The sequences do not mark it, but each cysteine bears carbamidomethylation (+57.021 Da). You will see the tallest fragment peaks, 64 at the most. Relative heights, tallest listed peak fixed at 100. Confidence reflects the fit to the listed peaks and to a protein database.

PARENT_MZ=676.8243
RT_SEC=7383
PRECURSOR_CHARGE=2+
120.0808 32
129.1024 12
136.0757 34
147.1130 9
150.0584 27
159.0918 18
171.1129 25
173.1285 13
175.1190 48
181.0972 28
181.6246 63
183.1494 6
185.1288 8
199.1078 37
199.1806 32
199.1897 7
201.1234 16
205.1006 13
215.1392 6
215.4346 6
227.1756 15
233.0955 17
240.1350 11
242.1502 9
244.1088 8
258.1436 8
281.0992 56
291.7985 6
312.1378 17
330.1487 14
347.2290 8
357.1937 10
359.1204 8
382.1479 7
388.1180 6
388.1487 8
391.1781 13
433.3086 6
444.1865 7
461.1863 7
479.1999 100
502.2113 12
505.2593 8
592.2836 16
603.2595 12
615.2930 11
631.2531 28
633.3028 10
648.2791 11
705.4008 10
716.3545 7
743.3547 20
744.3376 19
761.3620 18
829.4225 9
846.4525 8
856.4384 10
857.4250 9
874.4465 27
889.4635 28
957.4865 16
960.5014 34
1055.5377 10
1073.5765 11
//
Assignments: y1 +M = 150.0584; y2 +M = 281.0992; y3 +T = 382.1479; y4 +P = 479.1999; y5 +L = 592.2836; b5 = 648.2791; b6 +L = 761.3620; b7 +L = 874.4465; y4-H2O = 461.1863; b3-NH3 = 388.1487; b4-H2O = 444.1865; b5-NH3 = 631.2531; b6-H2O = 743.3547; b6-NH3 = 744.3376; b7-H2O = 856.4384; b7-NH3 = 857.4250; a7 = 846.4525; PTM-H2O internal = 312.1378; PTM internal = 330.1487; GWL internal = 357.1937; FGW internal = 391.1781; F immonium = 120.0808; W immonium = 159.0918
Call: QEFGWLLPTMM, probability 0.80; alternatively QEFGWILPTMM, probability 0.20

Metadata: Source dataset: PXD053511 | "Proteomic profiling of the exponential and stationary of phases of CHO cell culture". The sample comes from Cricetulus griseus. Experimental condition: strain: CHO-K1GS (non-antibody producing); material: cell pellet; medium: CD FortiCHO with 4 mM L-glutamine; treatment: cycloheximide before harvest; dose: 100 µg/ml for 5 min; time: 96 h (exponential phase). Cleaved with trypsin. Fragmentation was carried out by HCD, with Orbitrap Eclipse as the instrument.